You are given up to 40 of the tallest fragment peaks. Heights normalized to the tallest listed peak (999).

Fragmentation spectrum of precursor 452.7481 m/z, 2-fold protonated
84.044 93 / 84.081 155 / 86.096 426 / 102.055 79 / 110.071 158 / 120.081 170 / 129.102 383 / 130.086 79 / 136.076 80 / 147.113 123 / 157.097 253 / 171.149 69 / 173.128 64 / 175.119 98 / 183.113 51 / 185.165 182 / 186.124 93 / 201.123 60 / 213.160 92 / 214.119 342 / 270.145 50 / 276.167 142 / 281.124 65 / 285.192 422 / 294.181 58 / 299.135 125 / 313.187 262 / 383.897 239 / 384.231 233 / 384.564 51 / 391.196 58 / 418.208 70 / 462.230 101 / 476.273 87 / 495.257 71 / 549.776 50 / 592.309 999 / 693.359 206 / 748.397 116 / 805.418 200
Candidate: VGGVPSNFK
P(correct): 0.99
Other contenders: nothing close
Error: +0.3 ppm; Bond coverage: 7 of 8; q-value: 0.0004; Cleavage: one end was not made by the enzyme; Order not fixed by the main ion series: S6-N7
Interpreted peaks:
84.044 93 [?] / 84.081 155 [imm K-NH3] / 86.096 426 [?] / 102.055 79 [?] / 110.071 158 [?] / 120.081 170 [imm F] / 129.102 383 [a2] / 130.086 79 [y1-NH3] / 136.076 80 [?] / 147.113 123 [y1] / 157.097 253 [b2] / 171.149 69 [?] / 173.128 64 [?] / 175.119 98 [?] / 183.113 51 [?] / 185.165 182 [?] / 186.124 93 [a3] / 201.123 60 [?] / 213.160 92 [?] / 214.119 342 [b3] / 270.145 50 [?] / 276.167 142 [?] / 281.124 65 [internal PSN-H2O] / 285.192 422 [a4] / 294.181 58 [y2] / 299.135 125 [internal PSN] / 313.187 262 [b4] / 383.897 239 [?] / 384.231 233 [?] / 384.564 51 [?] / 391.196 58 [y3-NH3] / 418.208 70 [?] / 462.230 101 [?] / 476.273 87 [?] / 495.257 71 [y4] / 549.776 50 [?] / 592.309 999 [y5] / 693.359 206 [?] / 748.397 116 [y7] / 805.418 200 [y8]

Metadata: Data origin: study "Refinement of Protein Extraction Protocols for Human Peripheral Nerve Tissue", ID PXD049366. Organism of origin: Homo sapiens. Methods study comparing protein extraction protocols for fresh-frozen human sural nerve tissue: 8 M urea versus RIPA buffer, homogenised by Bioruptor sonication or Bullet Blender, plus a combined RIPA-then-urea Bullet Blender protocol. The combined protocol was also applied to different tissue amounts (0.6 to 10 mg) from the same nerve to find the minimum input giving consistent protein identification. Experimental condition: material: sural nerve tissue, fresh frozen; extract: RIPA buffer then 8 M urea, Bullet Blender; dose: 10000 µg tissue. Proteins were subjected to digestion with trypsin. Setup: Orbitrap Eclipse, HCD.